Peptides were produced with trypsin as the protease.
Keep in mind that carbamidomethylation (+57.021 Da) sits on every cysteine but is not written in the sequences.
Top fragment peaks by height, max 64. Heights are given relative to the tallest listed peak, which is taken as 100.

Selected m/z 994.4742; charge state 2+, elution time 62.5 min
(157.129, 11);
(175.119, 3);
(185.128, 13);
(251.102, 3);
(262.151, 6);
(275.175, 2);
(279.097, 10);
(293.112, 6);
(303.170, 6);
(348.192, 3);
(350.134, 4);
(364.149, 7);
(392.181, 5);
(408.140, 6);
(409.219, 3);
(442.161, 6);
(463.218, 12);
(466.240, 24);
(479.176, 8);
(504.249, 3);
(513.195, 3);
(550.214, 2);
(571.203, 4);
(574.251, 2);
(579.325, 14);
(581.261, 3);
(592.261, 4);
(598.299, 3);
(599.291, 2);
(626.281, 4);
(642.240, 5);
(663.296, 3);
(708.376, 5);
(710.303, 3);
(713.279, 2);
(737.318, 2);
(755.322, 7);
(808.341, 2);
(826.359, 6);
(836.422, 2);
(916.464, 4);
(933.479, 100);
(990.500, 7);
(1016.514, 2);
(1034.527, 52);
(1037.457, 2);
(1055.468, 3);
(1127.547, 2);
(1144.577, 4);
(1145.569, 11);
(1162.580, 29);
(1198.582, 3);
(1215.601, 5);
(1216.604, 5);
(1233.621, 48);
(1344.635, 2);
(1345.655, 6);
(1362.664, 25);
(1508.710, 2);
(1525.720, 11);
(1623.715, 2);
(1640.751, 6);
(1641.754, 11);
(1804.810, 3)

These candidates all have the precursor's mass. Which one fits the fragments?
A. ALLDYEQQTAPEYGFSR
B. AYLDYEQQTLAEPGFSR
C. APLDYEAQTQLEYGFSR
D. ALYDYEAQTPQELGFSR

D, ALYDYEAQTPQELGFSR. Totals of matched b and y ions: 5 for A, 12 for B, 4 for C and 20 for D.

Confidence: 99%
Peak identities:
933.48 → y8+
1034.53 → y9+
1233.62 → y11+
1162.58 → y10+
1362.66 → y12+
466.24 → y4+
579.33 → y5+
185.13 → b2+
463.22 → b4+
1145.57 → y10-NH3+
1641.75 → y14+ 13C
1525.72 → y13+
279.10 → internal YD
479.18 → internal DYEA
364.15 → internal YEA
755.32 → b6+
293.11 → internal YE
1640.75 → y14+
442.16 → internal YDY
262.15 → y2+
408.14 → internal DYE
826.36 → b7+
392.18 → internal LYD
1216.60 → y11-NH3+
1215.60 → y11-H2O+
1144.58 → y10-H2O+
626.28 → b5+
571.20 → internal YDYE
1055.47 → b9+
251.10 → internal YD-CO
175.12 → y1+
409.22 → y3+
348.19 → b3+
1037.46 → b9-H2O+
836.42 → y7+
1016.51 → y9-H2O+
1508.71 → y13-NH3+
1623.72 → y14-NH3+
737.32 → b6-H2O+